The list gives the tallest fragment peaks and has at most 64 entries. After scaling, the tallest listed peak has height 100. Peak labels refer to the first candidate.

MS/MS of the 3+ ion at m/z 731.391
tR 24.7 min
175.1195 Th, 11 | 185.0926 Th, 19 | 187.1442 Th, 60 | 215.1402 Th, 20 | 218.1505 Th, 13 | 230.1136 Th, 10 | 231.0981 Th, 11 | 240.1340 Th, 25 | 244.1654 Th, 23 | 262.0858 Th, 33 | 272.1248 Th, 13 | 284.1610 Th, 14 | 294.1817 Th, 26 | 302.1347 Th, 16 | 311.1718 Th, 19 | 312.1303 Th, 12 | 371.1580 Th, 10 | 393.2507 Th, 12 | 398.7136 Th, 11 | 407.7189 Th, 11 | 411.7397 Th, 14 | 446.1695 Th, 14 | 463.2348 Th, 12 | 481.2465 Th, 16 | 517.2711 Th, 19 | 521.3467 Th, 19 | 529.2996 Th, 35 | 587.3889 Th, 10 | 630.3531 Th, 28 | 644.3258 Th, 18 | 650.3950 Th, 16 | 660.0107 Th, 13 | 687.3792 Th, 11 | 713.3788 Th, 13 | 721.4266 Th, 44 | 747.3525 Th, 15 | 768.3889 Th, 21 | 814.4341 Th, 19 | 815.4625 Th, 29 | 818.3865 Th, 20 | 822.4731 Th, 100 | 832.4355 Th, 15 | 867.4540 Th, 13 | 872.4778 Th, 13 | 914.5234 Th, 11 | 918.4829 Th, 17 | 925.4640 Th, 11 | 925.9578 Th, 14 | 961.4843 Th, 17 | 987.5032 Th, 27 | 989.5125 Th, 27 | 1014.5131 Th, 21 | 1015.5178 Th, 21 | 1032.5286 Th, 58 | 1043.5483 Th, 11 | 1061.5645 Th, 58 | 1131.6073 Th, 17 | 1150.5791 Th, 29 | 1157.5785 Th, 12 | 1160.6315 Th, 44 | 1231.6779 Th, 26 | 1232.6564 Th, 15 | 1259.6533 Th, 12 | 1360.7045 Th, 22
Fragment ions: 294.18: y2, 393.25: y3, 521.35: y4, 650.40: y5, 721.43: y6, 822.47: y7, 411.74: y7^2+, 1061.56: y10, 1160.63: y11, 1231.68: y12, 1360.70: y13, 925.46: y18^2+, 989.51: y19^2+, 660.01: y19^3+, 215.14: b2, 529.30: b5, 630.35: b6, 832.44: b8, 961.48: b9, 481.25: b9^2+, 1032.53: b10, 1043.55: y10-H2O, 713.38: b7-H2O, 814.43: b8-H2O, 407.72: b8-H2O^2+, 1014.51: b10-H2O, 187.14: a2, 231.10: int. ET, 302.13: int. TEA, 925.96: y18^2+ isotope, 1015.52: b10-H2O isotope
Assignment: TLKGETTTEAVD[Dehydrated]AATAEKVFK
Estimated confidence: good, 85%
Other possibilities: something else [speculative, 15%]
Molecular formula: C96H158N24O34
Theoretical neutral mass: 2191.1372 Da
From protein: Immunoglobulin G-binding protein G (spg, P06654)
Position in protein: 237-257
Taxon: Streptococcus sp.
Neutral mass: 2191.151 Da
Stretches of unproven order: T1-L2, G4-E5, D12-A14, F20-K21

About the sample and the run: The biological source of the sample is Mus musculus. The sample: strain: RAW264.7; material: macrophage cell line whole-cell lysate; time: 20 minutes; extract: anti-Gpr54 immunoprecipitation, on-bead tryptic digest. Proteins were digested with trypsin. Acquired on Q Exactive with HCD.